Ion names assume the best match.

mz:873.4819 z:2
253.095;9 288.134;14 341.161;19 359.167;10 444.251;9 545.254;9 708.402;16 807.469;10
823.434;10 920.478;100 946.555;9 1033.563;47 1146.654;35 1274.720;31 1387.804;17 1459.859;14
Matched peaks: y6 at 708.402, y7 at 823.434, y8 at 920.478, y9 at 1033.563, y10 at 1146.654, y11 at 1274.720, y12 at 1387.804, b2 at 288.134, b3 at 359.167, b3-H2O at 341.161
Proposed sequence: WTALQLLPDYVLTGR 99%
Molecular formula: C82H128N20O22 | Theoretical neutral mass: 1744.9512 Da | Error: -1.1 ppm | Backbone bonds with an ion: 8 of 14 | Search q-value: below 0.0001 | Protein's organism: Myxococcus xanthus | Residues whose order the peaks leave open: W1-T2, Y10-R15

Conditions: Biological source: Myxococcus xanthus. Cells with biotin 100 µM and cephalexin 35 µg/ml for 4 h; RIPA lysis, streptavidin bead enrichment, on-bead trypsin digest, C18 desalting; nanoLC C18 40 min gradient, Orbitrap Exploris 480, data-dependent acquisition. Conditions of this sample: material: cells; treatment: biotin 100 µM and cephalexin 35 µg/ml; time: 4 h; medium: 1% CTT liquid medium; extract: streptavidin enrichment of biotinylated proteins, on-bead tryptic digest. Digest: trypsin. Acquisition details: instrument Orbitrap Exploris 480, fragmentation HCD.